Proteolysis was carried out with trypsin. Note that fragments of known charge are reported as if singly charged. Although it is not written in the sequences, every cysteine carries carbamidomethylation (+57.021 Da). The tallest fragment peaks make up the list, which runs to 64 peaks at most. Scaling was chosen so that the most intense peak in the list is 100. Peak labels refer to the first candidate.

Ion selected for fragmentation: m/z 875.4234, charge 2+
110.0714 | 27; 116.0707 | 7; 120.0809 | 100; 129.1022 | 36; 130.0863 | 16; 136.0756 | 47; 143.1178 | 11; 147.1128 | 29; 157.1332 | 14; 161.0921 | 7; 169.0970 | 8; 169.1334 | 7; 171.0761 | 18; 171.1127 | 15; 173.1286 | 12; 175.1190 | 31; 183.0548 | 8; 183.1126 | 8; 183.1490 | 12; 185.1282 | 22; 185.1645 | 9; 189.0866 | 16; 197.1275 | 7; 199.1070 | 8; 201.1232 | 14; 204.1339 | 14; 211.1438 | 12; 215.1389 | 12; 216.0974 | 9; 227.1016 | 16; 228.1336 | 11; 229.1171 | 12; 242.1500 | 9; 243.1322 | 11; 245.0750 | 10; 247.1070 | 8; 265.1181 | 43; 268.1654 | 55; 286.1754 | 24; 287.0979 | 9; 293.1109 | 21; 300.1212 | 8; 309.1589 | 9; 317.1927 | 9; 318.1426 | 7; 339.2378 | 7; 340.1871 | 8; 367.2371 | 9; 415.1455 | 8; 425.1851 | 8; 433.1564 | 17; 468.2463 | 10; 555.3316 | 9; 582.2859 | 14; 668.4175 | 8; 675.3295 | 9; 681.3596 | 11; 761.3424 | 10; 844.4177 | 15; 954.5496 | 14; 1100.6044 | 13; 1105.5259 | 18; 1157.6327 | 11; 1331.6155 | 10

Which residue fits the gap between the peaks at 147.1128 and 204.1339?
The distance between the peaks is 57.0211, which fits the residue mass of glycine (G), 57.0215.

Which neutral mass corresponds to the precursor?
It is 1748.832 Da, since (m/z − 1.00728) × 2 gives that value.

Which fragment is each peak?
120.0809 imm(F)
136.0756 imm(Y)
129.1022 y1-H2O
147.1128 y1
171.0761 b2-H2O
1105.5259 y9
433.1564 b4
130.0863 y1-NH3
189.0866 b2
844.4177 y7
204.1339 y2
582.2859 y5
681.3596 y6
468.2463 y4
415.1455 b4-H2O
300.1212 b3-H2O
161.0921 a2

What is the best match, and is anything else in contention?
1. STEDLVNFYVNTYGK: 0.99

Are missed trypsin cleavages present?
Missed cleavages: none.

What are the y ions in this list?
y1, y2, y4, y5, y6, y7 and y9.